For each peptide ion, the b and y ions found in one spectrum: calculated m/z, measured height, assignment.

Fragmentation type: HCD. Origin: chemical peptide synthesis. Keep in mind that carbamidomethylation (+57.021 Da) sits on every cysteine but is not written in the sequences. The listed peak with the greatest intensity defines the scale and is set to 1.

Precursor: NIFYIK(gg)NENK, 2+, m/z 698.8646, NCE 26
{147.113, 0.04} = y1
{228.134, 0.61} = b2
{261.156, 0.09} = y2
{375.203, 0.44} = b3
{390.198, 0.03} = y3
{430.235, 0.03} = y6++
{504.241, 0.20} = y4
{511.767, 0.06} = y7++
{538.266, 0.18} = b4
{585.301, 0.56} = y8++
{641.843, 0.14} = y9++
{651.350, 0.06} = b5
{746.379, 0.40} = y5
{859.463, 0.43} = y6
{893.488, 0.04} = b6
{1022.527, 0.66} = y7
{1136.573, 0.03} = b8
{1169.595, 1.00} = y8
{1250.616, 0.02} = b9

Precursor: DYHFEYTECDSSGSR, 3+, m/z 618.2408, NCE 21
{175.119, 0.03} = y1
{262.151, 0.03} = y2
{304.635, 0.03} = y6++
{319.172, 0.23} = y3
{384.651, 0.67} = y7++
{406.204, 0.38} = y4
{416.156, 0.06} = b3
{428.169, 0.02} = b6++
{449.172, 0.15} = y8++
{478.693, 0.19} = b7++
{493.237, 0.61} = y5
{499.696, 0.16} = y9++
{543.214, 0.26} = b8++
{563.225, 0.06} = b4
{581.227, 0.06} = y10++
{608.263, 0.94} = y6
{623.229, 0.13} = b9++
{680.743, 0.12} = b10++
{692.267, 0.21} = b5
{724.259, 0.12} = b11++
{767.775, 0.01} = b12++
{768.294, 1.00} = y7
{855.331, 0.40} = b6
{897.337, 0.23} = y8
{956.378, 0.27} = b7
{998.384, 0.03} = y9
{1085.421, 0.34} = b8
{1245.452, 0.03} = b9
{1360.479, 0.02} = b10

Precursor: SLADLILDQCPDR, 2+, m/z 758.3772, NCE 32
{175.119, 0.13} = y1
{201.123, 0.38} = b2
{272.160, 0.10} = b3
{387.187, 0.38} = b4
{500.271, 0.22} = b5
{547.229, 0.14} = y4
{613.356, 0.07} = b6
{675.288, 0.40} = y5
{790.315, 0.50} = y6
{903.399, 1.00} = y7
{1016.483, 0.56} = y8
{1129.567, 0.17} = y9
{1244.594, 0.19} = y10
{1315.631, 0.18} = y11

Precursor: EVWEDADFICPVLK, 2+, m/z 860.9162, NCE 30
{147.113, 0.16} = y1
{229.118, 0.22} = b2
{260.197, 0.18} = y2
{359.265, 0.02} = y3
{415.198, 0.19} = b3
{456.318, 0.93} = y4
{544.240, 0.15} = b4
{616.349, 0.82} = y5
{659.267, 0.07} = b5
{729.433, 0.43} = y6
{730.304, 0.05} = b6
{746.861, 0.06} = y12++
{845.331, 0.07} = b7
{876.501, 0.53} = y7
{991.528, 0.56} = y8
{1062.565, 0.46} = y9
{1177.592, 1.00} = y10
{1306.635, 0.54} = y11
{1492.714, 0.19} = y12

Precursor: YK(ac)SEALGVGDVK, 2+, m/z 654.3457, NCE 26
{147.113, 0.03} = y1
{246.181, 0.09} = y2
{334.176, 0.52} = b2
{361.208, 0.01} = y3
{418.230, 0.11} = y4
{421.208, 0.09} = b3
{517.298, 0.03} = y5
{550.251, 0.03} = b4
{572.814, 0.12} = y11++
{574.320, 0.19} = y6
{621.288, 0.03} = b5
{687.404, 0.11} = y7
{734.372, 0.03} = b6
{758.441, 0.13} = y8
{791.393, 0.01} = b7
{887.483, 0.12} = y9
{890.462, 0.02} = b8
{974.515, 1.00} = y10
{1062.510, 0.02} = b10
{1144.621, 0.04} = y11

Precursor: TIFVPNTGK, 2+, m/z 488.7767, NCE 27
{215.139, 0.31} = b2
{305.182, 0.02} = y3
{362.207, 0.10} = b3
{461.276, 0.03} = b4
{516.278, 0.67} = y5
{615.346, 0.15} = y6
{762.414, 1.00} = y7

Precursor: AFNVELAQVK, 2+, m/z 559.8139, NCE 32
{147.113, 0.11} = y1
{219.113, 0.55} = b2
{246.181, 0.16} = y2
{333.156, 0.53} = b3
{374.240, 0.17} = y3
{393.740, 0.02} = y7++
{432.224, 0.07} = b4
{445.277, 0.41} = y4
{558.361, 0.51} = y5
{561.267, 0.02} = b5
{687.404, 1.00} = y6
{786.472, 0.41} = y7
{900.515, 0.60} = y8
{1047.583, 0.01} = y9

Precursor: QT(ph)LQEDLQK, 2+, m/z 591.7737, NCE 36
{147.113, 0.95} = y1
{275.171, 0.50} = y2
{388.255, 0.58} = y3
{503.282, 0.52} = y4
{632.325, 1.00} = y5
{760.384, 0.54} = y6
{873.468, 0.37} = y7

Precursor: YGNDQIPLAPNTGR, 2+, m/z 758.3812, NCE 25
{335.135, 0.01} = b3
{450.162, 0.05} = b4
{544.284, 0.19} = y5
{578.221, 0.06} = b5
{615.321, 0.07} = y6
{691.305, 0.21} = b6
{728.405, 0.02} = y7
{825.458, 1.00} = y8
{901.441, 0.03} = b8
{938.542, 0.08} = y9
{972.479, 0.07} = b9
{1066.600, 0.03} = y10
{1181.627, 0.01} = y11

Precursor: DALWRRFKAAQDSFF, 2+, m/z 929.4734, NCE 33
{166.086, 0.03} = y1
{187.071, 0.04} = b2
{300.155, 0.02} = b3
{313.155, 0.03} = y2
{537.304, 0.02} = b8++
{572.822, 0.02} = b9++
{608.341, 0.04} = b10++
{642.336, 0.03} = b5
{672.370, 0.29} = b11++
{686.860, 0.02} = y11++
{729.884, 1.00} = b12++
{773.400, 0.06} = b13++
{779.899, 0.02} = y12++
{798.437, 0.07} = b6
{836.441, 0.03} = y13++
{846.934, 0.07} = b14++
{871.960, 0.64} = y14++
{913.441, 0.02} = y8
{945.505, 0.04} = b7
{1060.510, 0.01} = y9

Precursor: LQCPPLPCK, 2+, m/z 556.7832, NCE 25
{147.113, 0.02} = y1
{242.150, 0.80} = b2
{307.143, 0.02} = y2
{307.670, 0.01} = y5++
{356.197, 0.05} = y6++
{402.181, 0.56} = b3
{404.196, 0.39} = y3
{436.212, 0.32} = y7++
{500.241, 0.10} = y8++
{517.280, 0.01} = y4
{614.333, 0.11} = y5
{709.370, 0.13} = b6
{711.386, 1.00} = y6
{871.416, 0.97} = y7
{966.454, 0.01} = b8